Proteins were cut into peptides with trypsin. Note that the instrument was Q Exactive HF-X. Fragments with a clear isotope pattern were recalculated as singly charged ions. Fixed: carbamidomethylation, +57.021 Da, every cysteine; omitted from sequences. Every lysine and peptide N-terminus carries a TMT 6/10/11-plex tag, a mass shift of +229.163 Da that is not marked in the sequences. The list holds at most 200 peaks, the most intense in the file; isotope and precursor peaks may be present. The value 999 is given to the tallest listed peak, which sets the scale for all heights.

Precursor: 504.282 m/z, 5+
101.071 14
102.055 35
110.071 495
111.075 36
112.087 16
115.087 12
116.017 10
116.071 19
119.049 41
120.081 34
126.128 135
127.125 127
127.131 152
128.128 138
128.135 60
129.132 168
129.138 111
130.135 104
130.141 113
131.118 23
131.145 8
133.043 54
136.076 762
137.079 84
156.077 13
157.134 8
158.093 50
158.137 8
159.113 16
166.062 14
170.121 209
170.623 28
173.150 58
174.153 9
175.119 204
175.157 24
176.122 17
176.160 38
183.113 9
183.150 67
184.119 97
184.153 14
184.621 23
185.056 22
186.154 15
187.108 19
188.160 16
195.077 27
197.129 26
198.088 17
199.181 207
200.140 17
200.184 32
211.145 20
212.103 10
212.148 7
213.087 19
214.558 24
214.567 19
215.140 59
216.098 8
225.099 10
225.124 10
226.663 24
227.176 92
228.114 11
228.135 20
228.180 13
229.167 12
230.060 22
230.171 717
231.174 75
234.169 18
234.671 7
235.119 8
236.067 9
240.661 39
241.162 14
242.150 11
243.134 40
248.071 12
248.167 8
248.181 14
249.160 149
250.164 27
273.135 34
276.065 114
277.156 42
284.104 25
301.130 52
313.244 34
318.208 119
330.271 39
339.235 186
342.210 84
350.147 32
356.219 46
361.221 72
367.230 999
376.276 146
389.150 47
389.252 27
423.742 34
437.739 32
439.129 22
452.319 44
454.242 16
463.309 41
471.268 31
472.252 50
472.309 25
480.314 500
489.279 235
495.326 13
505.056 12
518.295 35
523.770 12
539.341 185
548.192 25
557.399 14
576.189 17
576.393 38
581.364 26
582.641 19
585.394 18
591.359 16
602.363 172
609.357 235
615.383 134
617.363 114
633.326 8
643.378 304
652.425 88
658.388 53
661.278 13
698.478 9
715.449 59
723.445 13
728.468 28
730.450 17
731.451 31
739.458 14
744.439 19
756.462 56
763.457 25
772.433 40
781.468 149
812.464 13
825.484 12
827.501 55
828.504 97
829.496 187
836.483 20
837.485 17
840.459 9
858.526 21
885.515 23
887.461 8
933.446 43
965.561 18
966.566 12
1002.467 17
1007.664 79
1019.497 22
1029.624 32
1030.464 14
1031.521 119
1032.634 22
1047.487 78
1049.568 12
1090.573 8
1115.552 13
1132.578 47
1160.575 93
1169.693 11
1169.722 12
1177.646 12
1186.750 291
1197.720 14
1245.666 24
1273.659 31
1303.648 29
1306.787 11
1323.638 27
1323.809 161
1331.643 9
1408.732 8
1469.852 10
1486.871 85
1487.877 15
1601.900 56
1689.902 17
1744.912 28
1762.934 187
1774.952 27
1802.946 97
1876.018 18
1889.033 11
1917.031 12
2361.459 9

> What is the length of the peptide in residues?
Length: 16 residues.

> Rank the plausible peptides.
HLYICDYHKNLIQSVR
Assignment confidence: very high
Could also be: none found

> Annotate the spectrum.
immonium Q (101.07) | immonium H (110.07) | immonium H isotope (111.08) | immonium R-NH3 (112.09) | reporter (126.13) | reporter (127.13) | reporter (127.13) | reporter (128.13) | reporter (128.14) | reporter (129.13) | reporter (129.14) | reporter (130.14) | reporter (130.14) | reporter (131.15) | immonium C(cam) (133.04) | immonium Y (136.08) | immonium Y isotope (137.08) | y1-NH3 (158.09) | internal SV-CO (159.11) | y1 (175.12) | y1 isotope (176.12) | b1++ (184.12) | b1++ isotope (184.62) | internal SV (187.11) | internal QS-H2O (198.09) | internal LI-CO (199.18) | internal NL-CO (200.14) | internal LI-CO isotope (200.18) | internal QS (216.10) | internal LI (227.18) | internal NL (228.14) | internal LI isotope (228.18) | whole tag (230.17) | whole tag isotope (231.17) | b2++ (240.66) | b2++ isotope (241.16) | internal IQ (242.15) | internal CD-CO (248.07) | internal LY-CO (249.16) | internal LY-CO isotope (250.16) | internal YH-CO (273.14) | internal CD (276.07) | internal LY (277.16) | internal YH (301.13) | a1 (339.24) | y3 (361.22) | b1 (367.23) | internal ICD (389.15) | internal CDY (439.13) | a2 (452.32) | y4-H2O (471.27) | y4-NH3 (472.25) | internal KN (472.31) | b2 (480.31) | y4 (489.28) | internal HK (495.33) | internal CDYH (576.19) | internal KNL (585.39) | y5 (602.36) | a3 (615.38) | b3 (643.38) | internal YHK (658.39) | internal KNLI (698.48) | y6 (715.45) | a4 (728.47) | b4 (756.46) | internal YHKN (772.43) | y7-NH3 (812.46) | y7 (829.50) | b6 (1031.52) | y8-NH3 (1169.72) | y8 (1186.75) | a8 (1303.65) | y9-NH3 (1306.79) | y9 (1323.81) | b8 (1331.64) | y10-NH3 (1469.85) | y10 (1486.87) | y10 isotope (1487.88) | y11 (1601.90) | y12-NH3 (1744.91) | a10 (1774.95) | b10 (1802.95)